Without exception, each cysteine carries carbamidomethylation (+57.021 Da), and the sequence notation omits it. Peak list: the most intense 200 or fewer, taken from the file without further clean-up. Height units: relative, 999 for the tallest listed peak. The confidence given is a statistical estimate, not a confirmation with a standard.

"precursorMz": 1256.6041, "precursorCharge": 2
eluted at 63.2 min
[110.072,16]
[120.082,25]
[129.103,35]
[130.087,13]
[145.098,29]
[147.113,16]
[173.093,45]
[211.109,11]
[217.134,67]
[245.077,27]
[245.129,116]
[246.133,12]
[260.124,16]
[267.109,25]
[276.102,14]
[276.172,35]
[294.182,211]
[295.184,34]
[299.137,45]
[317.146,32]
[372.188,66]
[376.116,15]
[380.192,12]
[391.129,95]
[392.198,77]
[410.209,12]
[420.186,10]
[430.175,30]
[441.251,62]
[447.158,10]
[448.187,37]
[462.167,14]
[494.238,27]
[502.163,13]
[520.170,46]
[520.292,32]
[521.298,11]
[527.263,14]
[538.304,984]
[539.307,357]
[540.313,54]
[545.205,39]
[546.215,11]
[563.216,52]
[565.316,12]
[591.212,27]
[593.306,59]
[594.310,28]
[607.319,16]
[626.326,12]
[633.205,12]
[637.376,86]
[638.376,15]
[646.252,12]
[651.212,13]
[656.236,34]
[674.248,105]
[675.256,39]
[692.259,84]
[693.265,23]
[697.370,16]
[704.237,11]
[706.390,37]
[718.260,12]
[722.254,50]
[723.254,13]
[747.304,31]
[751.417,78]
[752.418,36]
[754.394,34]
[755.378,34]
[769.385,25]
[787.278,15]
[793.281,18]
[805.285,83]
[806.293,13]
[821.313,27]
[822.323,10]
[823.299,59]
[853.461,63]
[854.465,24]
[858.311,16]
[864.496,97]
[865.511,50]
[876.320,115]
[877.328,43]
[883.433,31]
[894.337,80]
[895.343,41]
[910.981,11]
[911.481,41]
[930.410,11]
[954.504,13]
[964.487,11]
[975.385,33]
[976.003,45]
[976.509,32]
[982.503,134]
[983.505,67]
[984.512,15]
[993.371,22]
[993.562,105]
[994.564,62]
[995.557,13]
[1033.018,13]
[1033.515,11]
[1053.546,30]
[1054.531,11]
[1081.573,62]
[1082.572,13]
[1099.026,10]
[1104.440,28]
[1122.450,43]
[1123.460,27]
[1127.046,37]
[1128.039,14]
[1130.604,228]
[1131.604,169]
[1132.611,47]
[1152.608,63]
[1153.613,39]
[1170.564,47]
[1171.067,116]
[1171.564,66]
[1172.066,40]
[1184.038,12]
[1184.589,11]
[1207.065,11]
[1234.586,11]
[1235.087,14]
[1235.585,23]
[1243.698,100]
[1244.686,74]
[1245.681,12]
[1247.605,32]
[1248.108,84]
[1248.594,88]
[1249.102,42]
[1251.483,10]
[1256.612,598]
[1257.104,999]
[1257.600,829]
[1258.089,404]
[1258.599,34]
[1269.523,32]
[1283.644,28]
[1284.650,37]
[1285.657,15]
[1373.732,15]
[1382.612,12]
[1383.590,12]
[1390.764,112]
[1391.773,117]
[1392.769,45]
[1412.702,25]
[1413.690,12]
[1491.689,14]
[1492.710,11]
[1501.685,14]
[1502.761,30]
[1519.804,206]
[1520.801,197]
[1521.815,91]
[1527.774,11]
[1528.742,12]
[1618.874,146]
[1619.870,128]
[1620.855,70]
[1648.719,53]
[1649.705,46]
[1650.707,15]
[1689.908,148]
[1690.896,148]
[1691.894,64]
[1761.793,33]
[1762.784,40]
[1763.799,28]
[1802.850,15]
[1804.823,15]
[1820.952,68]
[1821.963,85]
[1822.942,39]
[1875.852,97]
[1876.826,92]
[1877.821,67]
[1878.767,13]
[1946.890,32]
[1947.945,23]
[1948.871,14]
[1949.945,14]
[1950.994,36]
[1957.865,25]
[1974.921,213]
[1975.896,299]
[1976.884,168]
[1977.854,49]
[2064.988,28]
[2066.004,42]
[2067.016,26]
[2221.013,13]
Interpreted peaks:
147.113 → y1
294.182 → y2
441.251 → y3
538.304 → y4
637.376 → y5
751.417 → y6
864.496 → y7
1130.604 → y9
1243.698 → y10
1390.764 → y11
1519.804 → y12
1618.874 → y13
1689.908 → y14
1820.952 → y15
910.981 → y15^2
1033.018 → y17^2
1127.046 → y19^2
1170.564 → y20^2
173.093 → b2
260.124 → b3
317.146 → b4
448.187 → b5
563.216 → b6
692.259 → b7
823.299 → b8
894.337 → b9
1122.450 → b11
1269.523 → b12
1382.612 → b13
1648.719 → b15
1761.793 → b16
1875.852 → b17
1974.921 → b18
129.103 → y1-18
130.087 → y1-17
276.172 → y2-18
520.292 → y4-18
1373.732 → y11-17
1502.761 → y12-17
299.137 → b4-18
430.175 → b5-18
545.205 → b6-18
674.248 → b7-18
805.285 → b8-18
876.320 → b9-18
975.385 → b10-18
1104.440 → b11-18
1957.865 → b18-17
145.098 → a2
1247.605 → prec-18^2
1256.612 → prec^2
217.134 → internal PF-28
245.077 → internal DE
245.129 → internal PF
267.109 → internal HE
276.102 → internal SGM
376.116 → internal MDE
380.192 → internal LHE
391.129 → internal SGMD
392.198 → internal PFF
447.158 → internal DEMA
494.238 → internal HELN
527.263 → internal EFLH
110.072 → Imm-H
120.082 → Imm-F
246.133 → internal PF iso1
295.184 → y2 iso1
521.298 → y4-18 iso1
539.307 → y4 iso1
540.313 → y4 iso2
638.376 → y5 iso1
675.256 → b7-18 iso1
693.265 → b7 iso1
752.418 → y6 iso1
806.293 → b8-18 iso1
877.328 → b9-18 iso1
895.343 → b9 iso1
1033.515 → y17^2 iso1
1123.460 → b11 iso1
1131.604 → y9 iso1
1132.611 → y9 iso2
1171.067 → y20^2 iso1
1171.564 → y20^2 iso2
1172.066 → y20^2 iso3
1248.108 → prec-18^2 iso1
1257.104 → prec^2 iso1
1257.600 → prec^2 iso2
1391.773 → y11 iso1
1392.769 → y11 iso2
1520.801 → y12 iso1
1521.815 → y12 iso2
1619.870 → y13 iso1
1762.784 → b16 iso1
1763.799 → b16 iso2
1821.963 → y15 iso1
First choice: TASGMDEMAVEFLHELNVPFFK
Chance of being right: 99%
Next best: none
Molecular formula: C114H170N26O34S2
Monoisotopic mass: 2511.1814 Da
Explained intensity: 70%
Bond coverage: 19 of 21
Species: Homo sapiens

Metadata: Sample source (organism): Homo sapiens. The data were collected using HCD fragmentation.